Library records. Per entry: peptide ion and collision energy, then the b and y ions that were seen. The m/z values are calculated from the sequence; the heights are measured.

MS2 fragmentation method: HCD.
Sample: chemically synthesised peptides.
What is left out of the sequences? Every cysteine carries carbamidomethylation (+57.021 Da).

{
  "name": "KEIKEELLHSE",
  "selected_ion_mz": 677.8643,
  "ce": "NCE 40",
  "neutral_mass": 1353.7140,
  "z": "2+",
  "m_z": [148.060,235.092,258.145,371.229,372.151,485.235,598.320,757.409,870.493,983.577],
  "ab": [33,30,36,42,100,17,7,11,19,15],
  "annotation": ["y1","y2","b2","b3","y3","y4","y5","b6","b7","b8"]
}

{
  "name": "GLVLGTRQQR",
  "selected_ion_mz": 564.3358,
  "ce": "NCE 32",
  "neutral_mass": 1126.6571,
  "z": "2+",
  "m_z": [171.113,175.119,270.181,303.178,373.207,383.265,429.749,431.236,479.283,697.436,745.406,825.494,858.490,953.553],
  "ab": [56,67,100,9,11,7,15,21,17,9,14,5,11,42],
  "annotation": ["b2","y1","b3","y2","y6^2","b4","y7^2","y3","y8^2","b7","y6","b8","y7","b9"]
}

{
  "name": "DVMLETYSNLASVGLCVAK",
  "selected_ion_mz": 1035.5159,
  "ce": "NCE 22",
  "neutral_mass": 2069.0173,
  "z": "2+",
  "m_z": [218.150,459.227,588.270,647.354,689.317,746.423,833.455,904.492,1166.540,1218.651,1237.577,1482.762,1611.805],
  "ab": [14,27,19,100,16,16,50,75,24,51,27,22,20],
  "annotation": ["y2","b4","b5","y6","b6","y7","y8","y9","b10","y12","b11","y14","y15"]
}

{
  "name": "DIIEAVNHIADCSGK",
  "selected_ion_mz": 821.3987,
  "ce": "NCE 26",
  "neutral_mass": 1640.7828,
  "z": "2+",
  "m_z": [147.113,204.134,229.118,291.166,342.202,451.197,471.245,542.282,566.224,586.280,637.261,641.350,650.801,707.343,750.345,763.885,887.404,892.452,1001.447,1005.536,1076.573,1100.515,1171.552,1191.600,1300.595],
  "ab": [29,25,69,27,53,72,58,70,32,34,53,13,54,100,24,14,39,33,100,30,40,43,54,41,54],
  "annotation": ["y1","y2","b2","y3","b3","y4","b4","b5","y5","y11^2","y6","b6","y12^2","y13^2","y7","y14^2","y8","b8","y9","b9","b10","y10","y11","b11","y12"]
}

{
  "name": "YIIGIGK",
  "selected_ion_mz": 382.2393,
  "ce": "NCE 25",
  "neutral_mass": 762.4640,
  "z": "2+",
  "m_z": [147.113,204.134,244.166,277.155,300.708,317.218,374.240,390.239,447.260,487.324,560.344,600.408,617.366],
  "ab": [3,26,2,29,1,9,31,1,1,100,1,14,1],
  "annotation": ["y1","y2","y5^2","b2","y6^2","y3","y4","b3","b4","y5","b5","y6","b6"]
}

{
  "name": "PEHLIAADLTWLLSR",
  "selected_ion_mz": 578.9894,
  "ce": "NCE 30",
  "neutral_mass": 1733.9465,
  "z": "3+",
  "m_z": [175.119,227.103,239.126,244.663,262.151,295.668,331.187,337.703,364.162,366.706,375.235,388.227,424.219,444.769,477.246,480.761,488.319,531.285,573.319,590.330,624.325,661.367,674.398,680.867,732.404,775.446,847.431,888.530,960.515,1003.557,1061.563,1074.594,1145.631,1247.642,1360.726],
  "ab": [8,2,1,2,28,3,10,16,9,4,81,10,53,2,18,11,100,18,25,19,5,14,89,1,10,47,47,4,19,4,15,1,2,2,1],
  "annotation": ["y1","b2","b4^2","y4^2","y2","b5^2","b6^2","y5^2","b3","b7^2","y3","y6^2","b8^2","y7^2","b4","b9^2","y4","b10^2","y10^2","b5","b11^2","b6","y5","b12^2","b7","y6","b8","y7","b9","y8","b10","y9","y10","b11","b12"]
}

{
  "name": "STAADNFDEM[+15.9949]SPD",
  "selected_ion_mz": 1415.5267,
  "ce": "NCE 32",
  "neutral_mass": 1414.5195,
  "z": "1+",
  "m_z": [189.087,231.098,260.124,318.130,331.161,446.188,465.165,560.231,707.299,951.369],
  "ab": [10,100,19,31,19,25,8,19,37,15],
  "annotation": ["b2","y2","b3","y3","b4","b5","y4","b6","b7","b9"]
}

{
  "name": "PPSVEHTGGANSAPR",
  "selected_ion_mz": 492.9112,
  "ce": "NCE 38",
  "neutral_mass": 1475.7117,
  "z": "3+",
  "m_z": [175.119,195.113,272.172,324.161,343.209,381.213,430.241,431.706,484.239,510.256,544.284,598.294,615.321,641.810,647.315,672.342,690.337,729.364,830.411,967.470,1096.513],
  "ab": [26,5,25,21,11,6,31,12,13,44,26,10,13,20,16,35,23,100,67,30,17],
  "annotation": ["y1","b2","y2","b6^2","y3","b4","y4","b9^2","y10^2","b5","y5","y12^2","y6","y13^2","b6","y7","y14^2","y8","y9","y10","y11"]
}

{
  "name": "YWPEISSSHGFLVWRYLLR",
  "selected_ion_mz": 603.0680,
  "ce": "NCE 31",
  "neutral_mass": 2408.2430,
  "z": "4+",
  "m_z": [175.119,350.150,401.287,487.282,503.303,516.293,545.304,559.845,574.314,612.009,633.380,655.023,661.890,687.374,730.420,749.401,773.936,817.452,860.968,917.510,982.031,1030.557],
  "ab": [8,32,1,3,1,21,2,1,9,20,3,9,18,100,15,1,14,22,72,64,27,1],
  "annotation": ["y1","b2","y3","y11^3","y7^2","y12^3","y13^3","y8^2","y14^3","y15^3","y9^2","y16^3","y10^2","y17^3","y11^2","y18^3","y12^2","y13^2","y14^2","y15^2","y16^2","y17^2"]
}

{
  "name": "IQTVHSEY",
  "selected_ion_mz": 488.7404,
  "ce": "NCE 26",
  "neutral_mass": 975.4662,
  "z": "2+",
  "m_z": [182.081,242.150,290.166,311.124,333.682,343.198,368.169,398.156,398.203,432.198,442.266,535.215,579.325,634.283,735.331,795.400,863.389],
  "ab": [19,44,1,1,1,4,1,2,11,9,1,20,4,8,100,11,28],
  "annotation": ["y1","b2","b5^2","y2","b6^2","b3","y6^2","y3","b7^2","y7^2","b4","y4","b5","y5","y6","b7","y7"]
}